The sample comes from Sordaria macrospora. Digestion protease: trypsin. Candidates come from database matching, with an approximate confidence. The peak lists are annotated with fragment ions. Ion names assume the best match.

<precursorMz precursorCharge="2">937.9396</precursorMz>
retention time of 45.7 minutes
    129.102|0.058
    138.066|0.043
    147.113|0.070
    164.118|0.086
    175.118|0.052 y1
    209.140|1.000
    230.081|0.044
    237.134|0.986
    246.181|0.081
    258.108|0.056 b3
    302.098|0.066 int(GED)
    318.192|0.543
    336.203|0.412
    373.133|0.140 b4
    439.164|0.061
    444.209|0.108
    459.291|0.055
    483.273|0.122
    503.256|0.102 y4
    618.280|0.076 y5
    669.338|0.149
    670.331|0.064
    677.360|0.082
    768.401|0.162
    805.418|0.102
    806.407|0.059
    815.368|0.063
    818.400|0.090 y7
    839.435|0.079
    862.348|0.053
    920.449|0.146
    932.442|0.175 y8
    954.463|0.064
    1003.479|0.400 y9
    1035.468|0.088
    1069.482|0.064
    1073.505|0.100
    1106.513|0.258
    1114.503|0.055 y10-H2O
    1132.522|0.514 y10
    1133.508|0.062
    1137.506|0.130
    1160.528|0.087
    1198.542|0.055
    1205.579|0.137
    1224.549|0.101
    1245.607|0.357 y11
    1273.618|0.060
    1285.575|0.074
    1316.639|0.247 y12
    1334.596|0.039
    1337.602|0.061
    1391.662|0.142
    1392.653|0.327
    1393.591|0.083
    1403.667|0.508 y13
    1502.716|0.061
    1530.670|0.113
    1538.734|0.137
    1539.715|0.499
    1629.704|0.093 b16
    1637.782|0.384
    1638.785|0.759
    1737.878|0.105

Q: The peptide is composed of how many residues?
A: A total of 18 residues.

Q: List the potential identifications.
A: AGEDVSALEANSLDEQAR (confidence 0.99)

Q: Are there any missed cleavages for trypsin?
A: None present.

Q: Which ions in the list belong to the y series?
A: y1, y4, y5, y7, y8, y9, y10, y11, y12 and y13.

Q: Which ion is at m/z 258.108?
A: m/z 258.108 is assigned as b3, that is, the first 3 residues (AGE), charge 1+.